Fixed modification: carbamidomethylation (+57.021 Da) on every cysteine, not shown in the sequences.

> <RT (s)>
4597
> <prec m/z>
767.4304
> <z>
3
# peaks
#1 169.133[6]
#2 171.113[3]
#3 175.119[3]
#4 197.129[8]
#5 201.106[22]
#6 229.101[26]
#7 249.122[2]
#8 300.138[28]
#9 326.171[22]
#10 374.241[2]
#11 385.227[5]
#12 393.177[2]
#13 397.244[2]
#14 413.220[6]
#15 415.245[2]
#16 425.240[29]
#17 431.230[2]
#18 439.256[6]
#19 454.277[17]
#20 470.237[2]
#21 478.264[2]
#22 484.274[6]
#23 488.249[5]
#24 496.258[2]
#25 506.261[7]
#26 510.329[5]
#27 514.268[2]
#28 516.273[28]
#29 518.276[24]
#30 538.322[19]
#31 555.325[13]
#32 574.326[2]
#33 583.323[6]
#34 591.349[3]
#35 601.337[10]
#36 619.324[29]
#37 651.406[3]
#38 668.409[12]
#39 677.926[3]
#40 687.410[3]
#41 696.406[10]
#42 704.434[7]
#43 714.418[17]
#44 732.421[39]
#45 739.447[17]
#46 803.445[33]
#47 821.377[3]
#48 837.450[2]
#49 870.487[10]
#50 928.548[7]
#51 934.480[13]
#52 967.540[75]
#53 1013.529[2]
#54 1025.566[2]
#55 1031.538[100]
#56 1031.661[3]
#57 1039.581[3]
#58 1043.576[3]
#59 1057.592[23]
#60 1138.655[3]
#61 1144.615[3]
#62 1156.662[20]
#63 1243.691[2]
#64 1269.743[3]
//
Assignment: LGSTFLLPVEVIPMALTPVM(ox)R [99%]
Chemical formula: C106H178N24O28S2 | Calculated mass: 2299.2684 Da | Cleavages seen: 11 of 20 | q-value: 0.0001 | Protein match: Ribose-5-phosphate isomerase A (rpiA, Q55766) | Residues: 134-154 | Organism: Synechocystis sp. | Measured neutral mass: 2299.269 Da | Stretches of unproven order: L1-G2, S3-F5, L6-V9, A15-L16, P18-M20
Peak labels: 1031.538 [y9]; 967.540 [y9-CH4SO]; 803.445 [y7]; 619.324 [y5]; 425.240 [internal PVEV]; 300.138 [internal PMA]; 516.273 [y9 2+]; 229.101 [internal PM]; 518.276 [y4]; 1057.592 [b10]; 201.106 [internal PM-CO]; 326.171 [internal PVE]; 1156.662 [b11]; 538.322 [internal PVEVI]; 739.447 [y7-CH4SO]; 714.418 [b7-H2O]; 454.277 [y4-CH4SO]; 934.480 [y8]; 555.325 [y5-CH4SO]; 668.409 [y6-CH4SO]; 601.337 [b6-H2O]; 870.487 [y8-CH4SO]; 197.129 [internal PV]; 506.261 [b5]; 928.548 [b9]; 169.133 [internal PV-CO]; 484.274 [y9-CH4SO 2+]; 439.256 [internal LPVE]; 413.220 [internal IPMA]; 488.249 [b5-H2O]; 1269.743 [b12]; 1039.581 [b10-H2O]; 171.113 [b2]; 1138.655 [b11-H2O]; 1144.615 [y10]; 175.119 [y1]; 249.122 [internal TF]; 393.177 [internal GSTF]; 1243.691 [y11]; 478.264 [a5]; 514.268 [internal PMALT]; 1013.529 [y9-H2O]; 374.241 [internal FLL]

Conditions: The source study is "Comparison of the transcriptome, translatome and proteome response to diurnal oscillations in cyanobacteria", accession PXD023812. The sample originates from Synechocystis sp. PCC 6803 substr. GT-I. Bead-beating lysis in 8 M urea/TEAB, DTT/CAA reduction-alkylation, Lys-C then trypsin digestion, C18 Sep-Pak cleanup; nanoLC on 50 cm C18 column, 90 min gradient, Q Exactive HF data-dependent Top 8 acquisition. The peptides come from proteins digested with trypsin. Mass spectrometer: Q Exactive HF. Fragmentation method: HCD.